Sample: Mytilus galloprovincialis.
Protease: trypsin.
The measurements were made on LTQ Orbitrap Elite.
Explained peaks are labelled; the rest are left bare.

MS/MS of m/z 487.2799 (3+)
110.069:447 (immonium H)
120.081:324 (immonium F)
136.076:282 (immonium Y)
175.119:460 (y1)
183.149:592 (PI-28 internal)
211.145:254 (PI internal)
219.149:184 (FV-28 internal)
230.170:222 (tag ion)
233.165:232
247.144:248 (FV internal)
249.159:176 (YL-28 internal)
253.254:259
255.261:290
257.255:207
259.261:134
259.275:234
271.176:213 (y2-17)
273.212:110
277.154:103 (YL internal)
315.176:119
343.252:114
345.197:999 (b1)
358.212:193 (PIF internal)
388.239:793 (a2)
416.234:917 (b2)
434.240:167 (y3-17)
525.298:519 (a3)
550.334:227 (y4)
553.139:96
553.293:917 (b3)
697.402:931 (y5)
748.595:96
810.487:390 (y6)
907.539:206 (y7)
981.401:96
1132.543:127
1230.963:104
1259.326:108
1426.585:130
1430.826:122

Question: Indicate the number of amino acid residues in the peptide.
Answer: 10 amino acid residues.

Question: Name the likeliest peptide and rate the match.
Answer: {"(+229.16)-DAHPIFVYLR": "secure, 99%"}

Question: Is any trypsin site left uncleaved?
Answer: Missed cleavages: none.

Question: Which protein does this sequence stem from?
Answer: Glutathione peroxidase (F1DRM2), residues 119 to 128; the same sequence is also encoded elsewhere (other genes: 1).

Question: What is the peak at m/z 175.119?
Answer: The ion observed at m/z 175.119 is y1. It represents the last residue (R), charge 1+.